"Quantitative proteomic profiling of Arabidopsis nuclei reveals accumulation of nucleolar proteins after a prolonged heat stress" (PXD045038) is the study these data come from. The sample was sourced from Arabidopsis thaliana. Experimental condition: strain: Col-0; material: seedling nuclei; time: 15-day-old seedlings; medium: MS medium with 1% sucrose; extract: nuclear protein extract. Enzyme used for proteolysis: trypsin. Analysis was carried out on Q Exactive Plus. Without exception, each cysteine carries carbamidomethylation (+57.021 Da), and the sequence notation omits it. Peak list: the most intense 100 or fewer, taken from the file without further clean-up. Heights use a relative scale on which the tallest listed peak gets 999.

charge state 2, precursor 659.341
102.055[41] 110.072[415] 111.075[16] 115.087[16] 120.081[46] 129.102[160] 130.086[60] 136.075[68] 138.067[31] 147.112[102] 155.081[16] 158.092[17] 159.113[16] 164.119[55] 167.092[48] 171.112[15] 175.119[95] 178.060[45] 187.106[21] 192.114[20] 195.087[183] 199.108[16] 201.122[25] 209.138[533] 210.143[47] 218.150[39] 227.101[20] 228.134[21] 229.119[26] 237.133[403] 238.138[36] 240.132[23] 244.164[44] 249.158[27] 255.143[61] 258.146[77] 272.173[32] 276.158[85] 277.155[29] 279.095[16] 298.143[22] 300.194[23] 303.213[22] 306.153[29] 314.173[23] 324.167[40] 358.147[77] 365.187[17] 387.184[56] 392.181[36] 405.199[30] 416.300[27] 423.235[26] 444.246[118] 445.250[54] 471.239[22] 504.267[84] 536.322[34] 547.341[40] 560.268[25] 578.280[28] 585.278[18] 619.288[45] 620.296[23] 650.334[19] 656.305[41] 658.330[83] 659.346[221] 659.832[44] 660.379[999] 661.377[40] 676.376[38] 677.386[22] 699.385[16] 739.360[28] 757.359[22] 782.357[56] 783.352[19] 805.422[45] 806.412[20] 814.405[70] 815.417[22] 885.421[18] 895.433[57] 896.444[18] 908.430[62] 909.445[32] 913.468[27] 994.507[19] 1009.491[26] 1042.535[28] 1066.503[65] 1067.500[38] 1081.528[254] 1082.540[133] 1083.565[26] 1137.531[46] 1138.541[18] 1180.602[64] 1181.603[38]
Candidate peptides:
  HVSVLYDVEEK (prob. 0.99)
Mods: none | Intensity explained: 51% | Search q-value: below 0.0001 | Precursor neutral mass: 1316.667 Da | Residues whose order the peaks leave open: none
Annotated peaks:
mz,ion
102.055,immonium E
110.072,immonium H
111.075,immonium H isotope
129.102,y1-H2O
130.086,y1-NH3
136.075,immonium Y
147.112,y1
159.113,int(VS-CO)
187.106,int(VS)
201.122,int(VE-CO)
209.138,a2
210.143,a2 isotope
229.119,int(VE)
237.133,b2
238.138,b2 isotope
249.158,int(LY-CO)
258.146,y2-H2O
276.158,y2
277.155,int(LY)
300.194,int(SVL)
306.153,b3-H2O
324.167,b3
387.184,y3-H2O
392.181,int(LYD)
405.199,y3
423.235,b4
504.267,y4
536.322,b5
619.288,y5
620.296,y5 isotope
650.334,prec-H2O^2+
699.385,b6
782.357,y6
814.405,b7
895.433,y7
896.444,y7 isotope
913.468,b8
994.507,y8
1042.535,b9
1081.528,y9
1082.540,y9 isotope
1180.602,y10
1181.603,y10 isotope